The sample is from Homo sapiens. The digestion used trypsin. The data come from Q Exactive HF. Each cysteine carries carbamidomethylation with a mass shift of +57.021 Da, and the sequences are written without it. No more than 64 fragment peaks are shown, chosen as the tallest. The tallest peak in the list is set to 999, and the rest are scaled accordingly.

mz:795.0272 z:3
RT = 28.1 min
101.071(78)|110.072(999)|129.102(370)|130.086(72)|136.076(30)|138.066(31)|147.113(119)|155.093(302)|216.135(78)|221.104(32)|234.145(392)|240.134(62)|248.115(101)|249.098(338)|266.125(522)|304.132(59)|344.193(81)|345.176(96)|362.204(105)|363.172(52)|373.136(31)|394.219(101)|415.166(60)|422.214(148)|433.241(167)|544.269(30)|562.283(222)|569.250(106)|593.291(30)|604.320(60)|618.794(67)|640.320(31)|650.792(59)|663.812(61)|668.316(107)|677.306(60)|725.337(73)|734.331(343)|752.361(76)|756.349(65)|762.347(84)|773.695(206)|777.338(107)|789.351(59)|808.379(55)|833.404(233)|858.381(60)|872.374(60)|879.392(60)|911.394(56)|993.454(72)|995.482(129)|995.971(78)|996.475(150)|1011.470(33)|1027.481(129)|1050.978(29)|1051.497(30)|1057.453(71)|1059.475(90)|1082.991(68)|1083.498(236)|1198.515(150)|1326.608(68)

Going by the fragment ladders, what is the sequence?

Precursor record: m/z 795.0272 | charge 3+ | neutral mass 2382.060 Da.

y ions in order from the C-terminus, measured from water plus a proton (19.018):
y1 147.113: +128.095 = K
y2 234.145: +87.032 = S
y3 362.204: +128.059 = Q
y4 433.241: +71.037 = A
y5 562.283: +129.042 = E
y6 677.306: +115.023 = D
y7 734.331: +57.025 = G
y8 833.404: +99.073 = V
y10 1083.498: +250.094 = a gap that could be S + Y
y11 1198.515: +115.017 = D
y12 1326.608: +128.093 = K
What remains between the final y ion and the whole peptide (MH+)? 1056.46 = a gap, not read here

Starting from a proton (1.007), the b series reads from the N-terminus:
b2 266.125: +265.118 = a gap that could be H + Q
b? 422.214: +156.089 = a gap that could be R, or G + V
b? 569.250: +147.036 = M(+15.99)
b? 668.316: +99.066 = V
b? 725.337: +57.021 = G
b? 872.374: +147.037 = M(+15.99)
b? 1057.453: +185.079 = a gap that could be A + N, or G + Q

What the steps support is [gap 265.118][gap 156.089]M[Oxidation]VGM[Oxidation][gap 185.079]KD[gap 250.094]VGDEAQSK; they leave the rest open.

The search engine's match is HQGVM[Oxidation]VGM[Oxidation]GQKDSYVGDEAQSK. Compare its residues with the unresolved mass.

HQ accounts for the 265.118 gap (calc. 265.117).
GV accounts for the 156.089 gap (calc. 156.090).
GQ accounts for the 185.079 gap (calc. 185.080).
SY accounts for the 250.094 gap (calc. 250.095).
Total: 2382.058 Da calculated, 2382.060 Da from the precursor.

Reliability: very high, 99%
Annotation:
* 101.07 = imm. Q
* 110.07 = imm. H
* 129.10 = y1-18
* 130.09 = y1-17
* 136.08 = imm. Y
* 147.11 = y1
* 216.14 = y2-18
* 234.15 = y2
* 248.12 = b2-18
* 249.10 = b2-17
* 266.13 = b2
* 304.13 = internal GVM[Oxidation]
* 344.19 = y3-18
* 345.18 = y3-17
* 362.20 = y3
* 363.17 = b7(2+)
* 373.14 = internal GDEA
* 394.22 = a4
* 422.21 = b4
* 433.24 = y4
* 544.27 = y5-18
* 562.28 = y5
* 569.25 = b5
* 604.32 = b6-64
* 640.32 = a6
* 650.79 = b12(2+)
* 663.81 = y12(2+)
* 668.32 = b6
* 677.31 = y6
* 725.34 = b7
* 734.33 = y7
* 756.35 = y14(2+)
* 773.70 = precursor-64(3+)
* 789.35 = precursor-17(3+)
* 808.38 = b8-64
* 833.40 = y8
* 858.38 = y16(2+)
* 872.37 = b8
* 911.39 = b17(2+)
* 993.45 = b10-64
* 1027.48 = y20-64(2+)
* 1057.45 = b10
* 1059.48 = y20(2+)
* 1083.50 = y10
* 1198.52 = y11
* 1326.61 = y12